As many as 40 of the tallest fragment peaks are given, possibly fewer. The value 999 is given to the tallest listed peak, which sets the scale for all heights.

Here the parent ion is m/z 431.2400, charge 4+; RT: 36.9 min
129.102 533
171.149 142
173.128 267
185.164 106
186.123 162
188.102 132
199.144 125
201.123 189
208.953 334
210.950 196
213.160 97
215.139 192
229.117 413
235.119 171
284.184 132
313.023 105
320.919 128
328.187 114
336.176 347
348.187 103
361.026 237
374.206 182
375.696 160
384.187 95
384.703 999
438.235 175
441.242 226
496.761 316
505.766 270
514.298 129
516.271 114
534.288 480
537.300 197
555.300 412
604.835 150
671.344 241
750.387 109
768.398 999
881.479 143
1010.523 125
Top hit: NTGKIVVELPHSVNSK 0.90
Molecular formula: C75H128N22O24
Backbone bonds with an ion: 8 of 15
Protein: Prostaglandin reductase 3 (PTGR3, Q8N4Q0)
Location: 361-376
Taxon: Homo sapiens
Measured neutral mass: 1720.931 Da
Assignments: {"129.102": "y1-18", "171.149": "internal VV-28", "185.164": "internal IV-28", "186.123": "internal GK", "188.102": "a2", "199.144": "internal VV", "201.123": "internal VE-28", "213.160": "internal IV", "229.117": "internal VE", "235.119": "internal PH", "328.187": "internal VVE", "336.176": "y6^2", "348.187": "y3", "375.696": "y7-18^2", "384.187": "b4-17", "384.703": "y7^2", "441.242": "y8^2", "496.761": "y9-18^2", "505.766": "y9^2", "514.298": "b5", "516.271": "y5-18", "534.288": "y5", "555.300": "y10^2", "604.835": "y11^2", "671.344": "y6", "750.387": "y7-18", "768.398": "y7", "881.479": "y8", "1010.523": "y9"}

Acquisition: The sample derives from Homo sapiens. The digest was prepared with trypsin. Ions fragmented via HCD.